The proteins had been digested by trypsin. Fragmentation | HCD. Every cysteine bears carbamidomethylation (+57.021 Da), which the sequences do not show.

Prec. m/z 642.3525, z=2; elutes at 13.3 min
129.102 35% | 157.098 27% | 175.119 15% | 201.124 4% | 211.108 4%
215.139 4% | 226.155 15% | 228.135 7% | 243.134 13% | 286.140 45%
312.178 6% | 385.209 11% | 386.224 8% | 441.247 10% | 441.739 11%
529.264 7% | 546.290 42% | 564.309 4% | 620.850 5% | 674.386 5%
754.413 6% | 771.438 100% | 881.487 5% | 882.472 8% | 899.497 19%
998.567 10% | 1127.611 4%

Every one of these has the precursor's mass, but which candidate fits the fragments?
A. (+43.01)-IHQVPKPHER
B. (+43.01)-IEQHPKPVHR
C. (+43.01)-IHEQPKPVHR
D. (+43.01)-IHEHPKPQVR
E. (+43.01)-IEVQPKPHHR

E, (+43.01)-IEVQPKPHHR.

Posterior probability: 99%
Fragment matches:
a1: 129.102
b1: 157.098
y1: 175.119
int. PK: 226.155
int. VQ: 228.135
b2: 286.140
y2: 312.178
b3: 385.209
y6^2: 386.224
y7-17^2: 441.739
y4-17: 529.264
y4: 546.290
y9^2: 564.309
y5: 674.386
y6-17: 754.413
y6: 771.438
y7-17: 882.472
y7: 899.497
y8: 998.567
y9: 1127.611